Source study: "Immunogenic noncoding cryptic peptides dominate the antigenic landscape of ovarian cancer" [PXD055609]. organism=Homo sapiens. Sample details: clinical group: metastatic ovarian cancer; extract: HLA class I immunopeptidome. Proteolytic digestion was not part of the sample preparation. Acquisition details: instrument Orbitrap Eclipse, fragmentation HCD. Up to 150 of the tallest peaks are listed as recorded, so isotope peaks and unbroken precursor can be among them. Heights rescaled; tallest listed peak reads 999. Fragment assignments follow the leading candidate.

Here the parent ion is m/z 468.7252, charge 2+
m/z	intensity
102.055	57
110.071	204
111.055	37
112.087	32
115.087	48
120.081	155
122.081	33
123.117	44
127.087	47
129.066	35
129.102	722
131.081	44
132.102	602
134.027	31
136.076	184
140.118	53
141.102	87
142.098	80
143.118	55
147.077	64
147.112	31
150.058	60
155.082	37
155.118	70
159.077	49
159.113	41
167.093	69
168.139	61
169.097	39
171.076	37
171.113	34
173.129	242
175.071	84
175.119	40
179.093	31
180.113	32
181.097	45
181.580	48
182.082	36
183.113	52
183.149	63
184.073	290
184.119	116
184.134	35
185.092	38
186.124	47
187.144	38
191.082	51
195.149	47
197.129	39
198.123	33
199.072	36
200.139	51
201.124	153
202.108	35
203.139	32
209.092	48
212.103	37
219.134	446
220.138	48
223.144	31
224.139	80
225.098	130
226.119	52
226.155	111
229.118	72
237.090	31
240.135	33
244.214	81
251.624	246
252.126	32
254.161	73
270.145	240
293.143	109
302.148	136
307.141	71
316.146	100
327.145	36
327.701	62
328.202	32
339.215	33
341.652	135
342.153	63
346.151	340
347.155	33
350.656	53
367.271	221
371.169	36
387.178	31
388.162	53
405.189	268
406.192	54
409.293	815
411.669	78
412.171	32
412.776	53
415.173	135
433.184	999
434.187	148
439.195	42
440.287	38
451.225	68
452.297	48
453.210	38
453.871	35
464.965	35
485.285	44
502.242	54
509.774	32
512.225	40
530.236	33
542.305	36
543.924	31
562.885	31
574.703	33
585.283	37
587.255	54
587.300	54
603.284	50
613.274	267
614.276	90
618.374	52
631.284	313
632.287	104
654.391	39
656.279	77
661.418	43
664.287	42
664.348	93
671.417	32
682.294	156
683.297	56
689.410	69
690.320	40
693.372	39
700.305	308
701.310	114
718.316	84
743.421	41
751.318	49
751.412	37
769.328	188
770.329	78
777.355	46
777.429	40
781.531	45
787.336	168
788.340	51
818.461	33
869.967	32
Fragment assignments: 110.071 H immonium, 132.102 y1, 181.097 a2, 191.082 b2-H2O, 201.124 y2-H2O, 209.092 b2, 219.134 y2, 220.138 y2 iso1, 307.141 b6-H2O^2+, 316.146 b6^2+, 346.151 b3, 347.155 b3 iso1, 350.656 b7-H2O^2+, 405.189 a4, 406.192 a4 iso1, 415.173 b4-H2O, 433.184 b4, 434.187 b4 iso1, 502.242 a5, 512.225 b5-H2O, 530.236 b5, 613.274 b6-H2O, 614.276 b6-H2O iso1, 631.284 b6, 632.287 b6 iso1, 690.320 a7, 700.305 b7-H2O, 701.310 b7-H2O iso1, 718.316 b7, 787.336 b8-H2O, 788.340 b8-H2O iso1
Best hit: (-17.03)-QPHSPTSSL
Confidence in the match: near certain
Mods: cyclisation to pyroglutamate on the N-terminus; Chemical formula: C40H61N11O15; Error: +1.1 ppm; Intensity explained: 38%; Protein: Angiomotin (AMOT, Q4VCS5); Taxon: Homo sapiens; Stretches of unproven order: Q1-P2